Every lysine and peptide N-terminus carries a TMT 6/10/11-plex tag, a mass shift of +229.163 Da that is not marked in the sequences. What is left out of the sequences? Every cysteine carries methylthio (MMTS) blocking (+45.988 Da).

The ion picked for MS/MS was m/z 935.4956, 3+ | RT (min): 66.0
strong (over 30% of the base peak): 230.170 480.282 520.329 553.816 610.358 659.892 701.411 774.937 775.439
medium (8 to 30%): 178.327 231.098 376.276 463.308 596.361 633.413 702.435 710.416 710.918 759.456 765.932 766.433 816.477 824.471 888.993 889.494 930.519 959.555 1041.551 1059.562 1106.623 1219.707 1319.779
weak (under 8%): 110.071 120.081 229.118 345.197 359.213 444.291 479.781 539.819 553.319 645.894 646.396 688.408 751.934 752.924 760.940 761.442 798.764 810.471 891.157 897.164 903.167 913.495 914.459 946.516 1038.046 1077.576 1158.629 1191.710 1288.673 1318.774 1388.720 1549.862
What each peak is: 376.276 -> y(1), 463.308 -> y(2), 520.329 -> y(3), 633.413 -> y(4), 914.459 -> y(7), 359.213 -> b(1), 959.555 -> b(5), 480.282 -> b(5)²⁺, 1106.623 -> b(6), 553.816 -> b(6)²⁺, 1219.707 -> b(7), 610.358 -> b(7)²⁺, 1318.774 -> b(8), 659.892 -> b(8)²⁺, 710.416 -> b(9)²⁺, 774.937 -> b(10)²⁺, 824.471 -> b(11)²⁺, 888.993 -> b(12)²⁺, 702.435 -> y(5)-H3PO4, 759.456 -> y(6)-H3PO4, 816.477 -> y(7)-H3PO4, 930.519 -> y(8)-H3PO4, 1059.562 -> y(9)-H3PO4, 1158.629 -> y(10)-H3PO4, 1388.720 -> y(12)-H3PO4, 701.411 -> b(9)-H2O²⁺, 765.932 -> b(10)-H2O²⁺, 1191.710 -> a(7), 229.118 -> internal EV, 231.098 -> internal TE, 120.081 -> imm(F), 230.170 -> cleaved tag, 710.918 -> b(9)²⁺ isotope, 766.433 -> b(10)-H2O²⁺ isotope, 775.439 -> b(10)²⁺ isotope, 889.494 -> b(12)²⁺ isotope, 1319.779 -> b(8) isotope
Peptide call: EKGADFLVTEVENGGS[Phospho]LGSK [near certain]
Modifications: phosphorylation on S16 | Theoretical neutral mass: 2803.4613 Da | Intensity explained: 85% | Backbone bonds with an ion: 14 of 19 | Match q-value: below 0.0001 | From protein: Pyruvate kinase PKM (Pkm, P52480) | Protein positions: 187-206 | Species: Mus musculus | Precursor neutral mass: 2803.465 Da

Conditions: Material from Mus musculus was analysed. Sample conditions: strain: C57BL/6J; material: quadriceps muscle; extract: TiO2 phosphopeptide enrichment (acetyl-lysine flow-through); sex: male; mixed groups: young, aged, aged + Corylin, pooled reference. Digestion was done with trypsin. MS instrument: Orbitrap Fusion Lumos.